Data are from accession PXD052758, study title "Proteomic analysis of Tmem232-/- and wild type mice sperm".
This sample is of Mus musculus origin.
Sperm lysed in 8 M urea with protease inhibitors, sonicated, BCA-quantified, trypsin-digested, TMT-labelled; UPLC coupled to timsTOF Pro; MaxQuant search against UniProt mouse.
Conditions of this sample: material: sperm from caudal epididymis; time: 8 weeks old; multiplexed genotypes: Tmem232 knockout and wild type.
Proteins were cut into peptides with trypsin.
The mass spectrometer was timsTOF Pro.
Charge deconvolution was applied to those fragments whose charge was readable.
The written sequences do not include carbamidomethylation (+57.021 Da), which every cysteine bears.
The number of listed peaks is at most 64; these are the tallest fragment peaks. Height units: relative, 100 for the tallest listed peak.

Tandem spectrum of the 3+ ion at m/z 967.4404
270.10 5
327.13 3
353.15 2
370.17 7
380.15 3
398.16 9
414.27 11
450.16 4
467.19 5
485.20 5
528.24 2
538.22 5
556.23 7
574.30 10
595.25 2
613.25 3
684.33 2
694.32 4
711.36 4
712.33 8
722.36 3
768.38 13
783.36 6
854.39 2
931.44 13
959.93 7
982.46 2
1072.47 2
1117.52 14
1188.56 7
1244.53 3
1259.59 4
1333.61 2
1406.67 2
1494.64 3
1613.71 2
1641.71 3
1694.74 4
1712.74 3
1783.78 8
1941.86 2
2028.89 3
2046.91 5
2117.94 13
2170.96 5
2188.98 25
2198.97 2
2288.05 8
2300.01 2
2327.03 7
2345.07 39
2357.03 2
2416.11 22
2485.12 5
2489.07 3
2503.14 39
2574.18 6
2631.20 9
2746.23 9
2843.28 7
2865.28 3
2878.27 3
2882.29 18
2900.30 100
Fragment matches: 270.10 (b3), 327.13 (b4), 370.17 (a5), 380.15 (b5-H2O), 398.16 (b5), 414.27 (y4), 467.19 (b6-H2O), 485.20 (b6), 538.22 (b7-H2O), 556.23 (b7), 574.30 (y5), 595.25 (b8-H2O), 613.25 (b8), 684.33 (a9), 694.32 (b9-H2O), 711.36 (y6), 712.33 (b9), 768.38 (y7), 783.36 (b10), 854.39 (b11), 931.44 (y8), 959.93 (y16^2), 982.46 (b12), 1117.52 (y9), 1188.56 (y10), 1259.59 (y11), 1406.67 (y12), 1494.64 (b16), 1613.71 (a17), 1641.71 (b17), 1694.74 (y14), 1712.74 (b18), 1783.78 (b19), 2028.89 (y17-H2O), 2046.91 (y17), 2117.94 (y18), 2170.96 (y19-H2O), 2188.98 (y19), 2288.05 (y20), 2345.07 (y21), 2416.11 (y22), 2485.12 (y23-H2O), 2503.14 (y23), 2574.18 (y24), 2631.20 (y25), 2746.23 (y26), 2843.28 (y27), 2900.30 (prec)
Match: GPN(deam)GASAGVAAQHSQCFAAWYGHCPGLK - 98%
Mods: deamidation on N3; Chemical formula: C126H182N38O38S2; Theoretical neutral mass: 2899.2919 Da; Precursor mass error: +2.6 ppm; Cleavages seen: 22 of 27; Source protein: Pyruvate dehydrogenase E1 component subunit beta, mitochondrial (Pdhb, Q9D051); Location: 146-173; Measured neutral mass: 2899.299 Da